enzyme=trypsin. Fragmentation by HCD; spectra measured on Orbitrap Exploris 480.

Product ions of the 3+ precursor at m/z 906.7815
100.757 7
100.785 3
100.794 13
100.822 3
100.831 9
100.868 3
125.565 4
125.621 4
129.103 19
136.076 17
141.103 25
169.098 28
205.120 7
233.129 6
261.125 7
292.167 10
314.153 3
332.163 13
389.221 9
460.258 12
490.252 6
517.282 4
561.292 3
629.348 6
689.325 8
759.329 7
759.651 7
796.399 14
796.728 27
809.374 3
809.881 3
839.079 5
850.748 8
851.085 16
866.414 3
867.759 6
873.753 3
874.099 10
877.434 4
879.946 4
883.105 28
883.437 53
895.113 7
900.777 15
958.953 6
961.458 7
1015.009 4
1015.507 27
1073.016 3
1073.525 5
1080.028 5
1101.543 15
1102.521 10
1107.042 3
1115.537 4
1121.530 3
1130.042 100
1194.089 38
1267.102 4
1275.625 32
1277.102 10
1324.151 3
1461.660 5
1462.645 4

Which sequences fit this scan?
APYKGGDLWLRPGSGSDRDEAPSTSV, almost certain, 99%

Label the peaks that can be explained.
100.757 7 unassigned
100.785 3 unassigned
100.794 13 unassigned
100.822 3 unassigned
100.831 9 unassigned
100.868 3 unassigned
125.565 4 unassigned
125.621 4 unassigned
129.103 19 unassigned
136.076 17 immonium Y
141.103 25 a2
169.098 28 b2
205.120 7 y2
233.129 6 internal PY-28
261.125 7 internal PY
292.167 10 internal YK
314.153 3 b3-18
332.163 13 b3
389.221 9 internal PYK
460.258 12 b4
490.252 6 y5
517.282 4 b5
561.292 3 y6
629.348 6 b11(2+)
689.325 8 b7
759.329 7 unassigned
759.651 7 unassigned
796.399 14 y23(3+)
796.728 27 y23(3+)+i
809.374 3 y16(2+)
809.881 3 y16(2+)+i
839.079 5 unassigned
850.748 8 y24(3+)
851.085 16 y24(3+)+i
866.414 3 unassigned
867.759 6 unassigned
873.753 3 unassigned
874.099 10 unassigned
877.434 4 unassigned
879.946 4 unassigned
883.105 28 y25(3+)
883.437 53 y25(3+)+i
895.113 7 unassigned
900.777 15 prec-18(3+)
958.953 6 y18(2+)
961.458 7 y9
1015.009 4 b19(2+)
1015.507 27 y19(2+)
1073.016 3 y20(2+)
1073.525 5 y20(2+)+i
1080.028 5 unassigned
1101.543 15 y21(2+)
1102.521 10 unassigned
1107.042 3 unassigned
1115.537 4 unassigned
1121.530 3 y22-17(2+)
1130.042 100 y22(2+)
1194.089 38 y23(2+)
1267.102 4 y24-17(2+)
1275.625 32 y24(2+)
1277.102 10 unassigned
1324.151 3 y25(2+)
1461.660 5 y15
1462.645 4 unassigned